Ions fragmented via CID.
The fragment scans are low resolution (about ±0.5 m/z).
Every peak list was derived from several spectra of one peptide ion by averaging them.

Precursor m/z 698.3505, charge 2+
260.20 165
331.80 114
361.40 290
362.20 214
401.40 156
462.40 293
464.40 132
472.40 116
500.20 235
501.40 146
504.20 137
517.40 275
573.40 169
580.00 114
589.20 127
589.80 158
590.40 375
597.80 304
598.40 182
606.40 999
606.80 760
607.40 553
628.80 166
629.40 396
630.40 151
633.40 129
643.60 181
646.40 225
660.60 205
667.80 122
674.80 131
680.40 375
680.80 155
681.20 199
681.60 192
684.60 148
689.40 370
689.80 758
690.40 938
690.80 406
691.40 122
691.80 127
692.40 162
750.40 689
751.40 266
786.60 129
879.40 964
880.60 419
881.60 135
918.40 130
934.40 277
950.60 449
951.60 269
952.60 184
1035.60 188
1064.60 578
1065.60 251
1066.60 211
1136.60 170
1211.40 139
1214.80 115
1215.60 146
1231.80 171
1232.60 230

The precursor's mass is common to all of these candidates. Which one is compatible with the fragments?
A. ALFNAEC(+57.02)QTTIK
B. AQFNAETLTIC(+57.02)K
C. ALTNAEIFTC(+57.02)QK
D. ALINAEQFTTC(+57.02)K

(A)
The b and y ions that match come to 16 for A, 1 for B, 2 for C and 2 for D.

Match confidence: almost certain, 99%
Peak labels:
m/z 260.20: y2
m/z 361.40: y3
m/z 462.40: y4
m/z 590.40: y5
m/z 750.40: y6
m/z 879.40: y7
m/z 950.60: y8
m/z 1064.60: y9
m/z 606.40: y10(2+)
m/z 517.40: b5
m/z 646.40: b6
m/z 934.40: b8
m/z 1035.60: b9
m/z 1136.60: b10
m/z 573.40: y5-NH3
m/z 500.20: b5-NH3
m/z 629.40: b6-NH3
m/z 1231.80: b11-H2O
m/z 1232.60: b11-NH3
m/z 689.80: precursor-H2O(2+)
m/z 630.40: b6-NH3 M+1
m/z 751.40: y6 M+1
m/z 880.60: y7 M+1
m/z 951.60: y8 M+1
m/z 1065.60: y9 M+1